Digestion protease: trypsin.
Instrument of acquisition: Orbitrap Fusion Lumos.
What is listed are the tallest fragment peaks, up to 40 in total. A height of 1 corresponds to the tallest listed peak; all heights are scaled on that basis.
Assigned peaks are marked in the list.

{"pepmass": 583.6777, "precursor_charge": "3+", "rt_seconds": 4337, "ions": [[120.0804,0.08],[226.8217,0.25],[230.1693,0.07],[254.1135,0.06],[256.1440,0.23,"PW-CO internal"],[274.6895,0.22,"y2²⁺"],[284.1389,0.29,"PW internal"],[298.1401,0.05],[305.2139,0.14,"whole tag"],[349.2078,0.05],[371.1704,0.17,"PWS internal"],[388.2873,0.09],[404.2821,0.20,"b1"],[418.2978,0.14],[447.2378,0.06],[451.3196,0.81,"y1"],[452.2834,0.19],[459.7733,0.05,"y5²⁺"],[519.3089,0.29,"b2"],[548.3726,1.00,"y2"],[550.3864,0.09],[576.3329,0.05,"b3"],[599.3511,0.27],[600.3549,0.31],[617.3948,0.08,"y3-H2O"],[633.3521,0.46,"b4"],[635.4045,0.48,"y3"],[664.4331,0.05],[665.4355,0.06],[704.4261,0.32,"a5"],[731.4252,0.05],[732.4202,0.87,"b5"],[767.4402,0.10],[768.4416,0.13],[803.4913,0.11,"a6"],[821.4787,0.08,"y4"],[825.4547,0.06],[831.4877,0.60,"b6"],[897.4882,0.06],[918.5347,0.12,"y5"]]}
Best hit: (+304.21)-VN(+0.98)GGVVPWSPK(+304.21)
Match probability: 99%
Elemental formula: C69[13C]14H131N15[15N]4O21
Calculated mass: 1748.0118 Da
Precursor error: -0.3 ppm
Share of listed intensity explained: 75%
Bonds covered: 10 of 10
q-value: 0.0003
Observed mass: 1748.011 Da
Order not shown by the fragments: none